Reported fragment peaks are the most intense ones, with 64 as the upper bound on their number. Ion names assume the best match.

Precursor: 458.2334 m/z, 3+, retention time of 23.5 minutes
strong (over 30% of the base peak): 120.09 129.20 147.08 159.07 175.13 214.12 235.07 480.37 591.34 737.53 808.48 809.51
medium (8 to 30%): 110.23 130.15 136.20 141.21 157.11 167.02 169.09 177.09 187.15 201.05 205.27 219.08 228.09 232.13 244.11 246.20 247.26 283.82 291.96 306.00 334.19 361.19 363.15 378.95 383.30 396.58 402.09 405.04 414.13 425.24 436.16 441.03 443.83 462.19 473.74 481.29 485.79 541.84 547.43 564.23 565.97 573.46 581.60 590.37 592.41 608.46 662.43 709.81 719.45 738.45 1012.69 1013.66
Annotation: y1 +K = 147.08; y2 +V = 246.20; y3 +H = 383.30; y4 +P = 480.37; y5 +Q = 608.46; y6 +E = 737.53; y7 +A = 808.48; y7(2+) = 405.04; y9 +GF = 1012.69; b2 +VS = 187.15; b4 +SS = 361.19; b11(2+) = 564.23; y1-H2O = 129.20; y5-H2O = 590.37; y5-NH3 = 591.34; y6-H2O = 719.45; a2 = 159.07; Imm-H = 110.23; Imm-F = 120.09; y4 isotope = 481.29; y5-NH3 isotope = 592.41; y6 isotope = 738.45; y7 isotope = 809.51; y9 isotope = 1013.66
Putative peptide: VSSSGFAEQPHVK (99%)
Mods: none
Calculated monoisotopic mass: 1371.6783 Da
Error: +0.1 ppm
Share of listed intensity explained: 53%
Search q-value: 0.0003
Source protein: Uncharacterized protein (KEC54_02605, A0AAX3WG69)
Position in protein: 65-77
Observed mass: 1371.678 Da
Order taken from the database: V1-S2, G5-F6

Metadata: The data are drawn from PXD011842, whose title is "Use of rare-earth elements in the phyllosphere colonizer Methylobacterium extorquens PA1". Organism: Methylorubrum extorquens PA1. The digesting enzyme was trypsin. MS2 spectra: HCD, acquired on Orbitrap Fusion. Fragment masses are of low resolution, good to about 0.5 m/z.